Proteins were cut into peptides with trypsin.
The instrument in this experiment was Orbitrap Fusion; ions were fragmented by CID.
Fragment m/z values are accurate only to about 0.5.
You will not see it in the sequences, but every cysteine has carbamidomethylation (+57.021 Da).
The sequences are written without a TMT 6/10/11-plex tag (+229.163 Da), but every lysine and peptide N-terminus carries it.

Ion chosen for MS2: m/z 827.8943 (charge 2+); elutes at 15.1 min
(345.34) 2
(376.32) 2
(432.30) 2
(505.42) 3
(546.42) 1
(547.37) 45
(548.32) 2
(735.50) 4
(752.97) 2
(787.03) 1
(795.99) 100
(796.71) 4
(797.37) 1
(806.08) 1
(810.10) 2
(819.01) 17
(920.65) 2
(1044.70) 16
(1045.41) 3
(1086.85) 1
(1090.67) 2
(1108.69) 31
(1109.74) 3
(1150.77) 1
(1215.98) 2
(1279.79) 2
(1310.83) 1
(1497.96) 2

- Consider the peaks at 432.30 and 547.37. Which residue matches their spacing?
  The gap is 115.07, which matches aspartate (D), residue mass 115.03.

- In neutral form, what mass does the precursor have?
  1653.774 Da, obtained as 2 × (m/z − 1.00728).

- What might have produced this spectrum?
  1. DSDPM(+15.99)ETEEK (0.99)

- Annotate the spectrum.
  {"345.34": "b1", "376.32": "y1", "432.30": "b2", "505.42": "y2", "547.37": "b3", "548.32": "b3 isotope", "735.50": "y4", "819.01": "parent-H2O^2", "1090.67": "y7-H2O", "1108.69": "y7", "1109.74": "y7 isotope"}